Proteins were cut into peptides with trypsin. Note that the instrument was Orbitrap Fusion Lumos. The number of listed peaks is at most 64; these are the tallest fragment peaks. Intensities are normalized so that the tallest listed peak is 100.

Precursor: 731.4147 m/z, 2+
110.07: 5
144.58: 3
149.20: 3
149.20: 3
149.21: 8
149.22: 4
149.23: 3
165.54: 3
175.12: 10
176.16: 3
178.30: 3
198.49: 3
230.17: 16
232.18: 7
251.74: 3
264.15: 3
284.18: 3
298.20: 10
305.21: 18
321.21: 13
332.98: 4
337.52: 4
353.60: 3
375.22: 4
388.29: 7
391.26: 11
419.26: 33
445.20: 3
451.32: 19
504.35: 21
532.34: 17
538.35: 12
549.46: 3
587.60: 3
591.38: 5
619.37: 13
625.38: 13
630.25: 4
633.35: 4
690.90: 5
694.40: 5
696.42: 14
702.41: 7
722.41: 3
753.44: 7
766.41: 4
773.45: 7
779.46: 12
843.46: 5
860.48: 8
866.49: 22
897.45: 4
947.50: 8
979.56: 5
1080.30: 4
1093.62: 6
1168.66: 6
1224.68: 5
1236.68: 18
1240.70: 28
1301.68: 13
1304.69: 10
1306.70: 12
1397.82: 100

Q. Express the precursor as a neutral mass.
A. 1460.815 Da; that is (m/z − 1.00728) times 2.

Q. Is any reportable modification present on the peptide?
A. Yes. What should be reported: a TMTpro tag on the N-terminus, oxidation on M4 and a TMTpro tag on K8.

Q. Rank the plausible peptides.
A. {"(tmtpro)-NISM(ox)ASSK(tmtpro)": "firm"}

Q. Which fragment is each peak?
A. y1 451.32 | y2 538.35 | y3 625.38 | y4 696.42 | y5 843.46 | b1 419.26 | b2 532.34 | b3 619.37 | b4 766.41 | y5-CH4SO 779.46 | y6-CH4SO 866.49 | b4-CH4SO 702.41 | b5-CH4SO 773.45 | b6-CH4SO 860.48 | b7-CH4SO 947.50 | a1 391.26 | a2 504.35 | a3 591.38 | precursor-H2O^2 722.41 | whole tag 305.21

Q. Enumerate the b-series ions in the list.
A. b1, b2, b3 and b4.